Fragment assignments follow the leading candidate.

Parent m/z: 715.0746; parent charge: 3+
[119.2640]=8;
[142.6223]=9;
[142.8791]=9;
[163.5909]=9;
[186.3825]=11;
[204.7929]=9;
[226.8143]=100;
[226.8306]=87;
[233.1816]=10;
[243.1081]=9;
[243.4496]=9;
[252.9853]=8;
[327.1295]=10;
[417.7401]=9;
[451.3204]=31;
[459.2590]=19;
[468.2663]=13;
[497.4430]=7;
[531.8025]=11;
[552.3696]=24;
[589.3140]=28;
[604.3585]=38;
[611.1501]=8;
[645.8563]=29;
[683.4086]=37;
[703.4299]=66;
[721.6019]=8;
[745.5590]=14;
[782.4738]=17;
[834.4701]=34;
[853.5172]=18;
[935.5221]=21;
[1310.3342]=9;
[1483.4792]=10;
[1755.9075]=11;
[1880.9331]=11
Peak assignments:
mz,ion
451.3204,y1
552.3696,y2
683.4086,y3
782.4738,y4
853.5172,y5
604.3585,b3
703.4299,b4
834.4701,b5
935.5221,b6
Potential peptides:
#1 (tmtpro)-DLAVMTQNLAVMTK(tmtpro), 0.99
Modified residues: a TMTpro tag on the N-terminus and a TMTpro tag on K14 | Formula: C81[13C]14H165N19[15N]4O27S2 | Calculated mass: 2142.2038 Da | Share of listed intensity explained: 38% | Source protein: ABC-type multidrug transport system substrate-binding protein (Bd1770, Q6MM72) | Precursor neutral mass: 2142.202 Da | Order not fixed by the main ion series: D1-A3, Q7-L9

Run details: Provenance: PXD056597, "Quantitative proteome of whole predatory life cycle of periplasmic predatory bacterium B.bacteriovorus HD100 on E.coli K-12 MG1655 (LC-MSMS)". The sample was sourced from Bdellovibrio bacteriovorus HD100. Sample details: strain: HD100 and K-12 MG1655; material: cell pellet; genotype: wild type; medium: Ca/HEPES buffer. The protein sample was treated with trypsin for digestion. Instrument used: Orbitrap Fusion Lumos.